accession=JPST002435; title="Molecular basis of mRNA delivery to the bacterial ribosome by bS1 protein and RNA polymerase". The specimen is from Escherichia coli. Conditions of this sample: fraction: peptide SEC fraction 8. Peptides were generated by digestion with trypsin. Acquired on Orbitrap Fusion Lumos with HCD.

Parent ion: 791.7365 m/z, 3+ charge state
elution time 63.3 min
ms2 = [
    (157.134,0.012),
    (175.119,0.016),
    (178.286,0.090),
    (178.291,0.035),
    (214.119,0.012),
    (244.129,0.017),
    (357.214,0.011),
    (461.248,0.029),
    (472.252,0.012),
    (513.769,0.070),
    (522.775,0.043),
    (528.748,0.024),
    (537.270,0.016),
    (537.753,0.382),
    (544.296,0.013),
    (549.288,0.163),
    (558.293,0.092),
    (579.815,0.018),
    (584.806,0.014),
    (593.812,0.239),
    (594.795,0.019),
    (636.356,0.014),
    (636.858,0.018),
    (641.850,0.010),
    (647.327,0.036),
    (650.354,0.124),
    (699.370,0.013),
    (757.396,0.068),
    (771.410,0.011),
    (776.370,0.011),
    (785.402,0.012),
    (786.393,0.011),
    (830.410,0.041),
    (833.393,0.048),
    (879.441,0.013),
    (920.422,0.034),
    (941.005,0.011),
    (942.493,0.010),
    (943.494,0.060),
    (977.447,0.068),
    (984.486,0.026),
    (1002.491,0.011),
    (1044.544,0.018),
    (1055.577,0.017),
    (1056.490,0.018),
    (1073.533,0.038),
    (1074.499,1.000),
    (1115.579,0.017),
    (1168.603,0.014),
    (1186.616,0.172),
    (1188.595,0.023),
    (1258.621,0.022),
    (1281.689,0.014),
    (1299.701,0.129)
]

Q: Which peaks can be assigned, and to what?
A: 175.119 [y(1) +R]; 461.248 [y(4) +GTQ]; 647.327 [y(5) +W]; 776.370 [y(6) +E]; 833.393 [y(7) +G]; 920.422 [y(8) +S]; 977.447 [y(9) +G]; 1074.499 [y(10) +P]; 537.753 [y(10)^2]; 1258.621 [y(12) +AL]; 214.119 [b(2) +VN]; 699.370 [b(6)]; 830.410 [b(7) +M]; 943.494 [b(8) +I]; 472.252 [b(8)^2]; 1044.544 [b(9) +T]; 522.775 [b(9)^2]; 1115.579 [b(10) +A]; 558.293 [b(10)^2]; 1186.616 [b(11) +A]; 593.812 [b(11)^2]; 1299.701 [b(12) +L]; 650.354 [b(12)^2]; 1056.490 [y(10)-18]; 528.748 [y(10)-18^2]; 513.769 [b(9)-18^2]; 549.288 [b(10)-18^2]; 1168.603 [b(11)-18]; 584.806 [b(11)-18^2]; 1281.689 [b(12)-18]; 244.129 [DK internal]; 357.214 [ITAA internal]

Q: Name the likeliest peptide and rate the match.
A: VNDKELMITAALPGSGEWGTQR - 0.99